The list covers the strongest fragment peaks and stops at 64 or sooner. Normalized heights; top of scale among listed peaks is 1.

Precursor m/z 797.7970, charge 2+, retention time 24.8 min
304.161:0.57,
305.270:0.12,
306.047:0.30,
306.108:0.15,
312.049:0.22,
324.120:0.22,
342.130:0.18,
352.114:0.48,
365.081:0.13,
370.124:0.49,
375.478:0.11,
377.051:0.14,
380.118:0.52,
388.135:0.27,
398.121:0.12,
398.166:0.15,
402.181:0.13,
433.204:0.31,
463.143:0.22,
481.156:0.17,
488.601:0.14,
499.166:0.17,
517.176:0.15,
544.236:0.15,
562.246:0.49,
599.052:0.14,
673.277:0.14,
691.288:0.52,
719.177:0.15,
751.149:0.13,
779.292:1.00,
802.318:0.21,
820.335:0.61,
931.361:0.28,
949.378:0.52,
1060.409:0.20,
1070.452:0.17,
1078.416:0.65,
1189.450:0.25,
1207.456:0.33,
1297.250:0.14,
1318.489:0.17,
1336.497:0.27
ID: EEEEEEEEEEER
How sure: 0.99
Formula: C61H91N15O35
Mass error: -0.5 ppm
Bonds covered: 9 of 11
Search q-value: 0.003
Order taken from the database: E11-R12
Fragment annotation:
y2 304.161
b3-H2O 370.124
b3 388.135
y3 433.204
b4-H2O 499.166
b4 517.176
y4-H2O 544.236
y4 562.246
y5-H2O 673.277
y5 691.288
y6-H2O 802.318
y6 820.335
y7-H2O 931.361
y7 949.378
y8-H2O 1060.409
y8 1078.416
y9-H2O 1189.450
y9 1207.456
y10-H2O 1318.489
y10 1336.497

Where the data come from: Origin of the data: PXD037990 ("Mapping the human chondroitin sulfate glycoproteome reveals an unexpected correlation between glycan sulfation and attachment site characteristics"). Conditions of this sample: organism: Homo sapiens; material: urine; clinical group: healthy; extract: strong anion exchange enriched chondroitin sulfate glycopeptides. Proteins were proteolysed with trypsin. Instrument and fragmentation method: Orbitrap Fusion, HCD.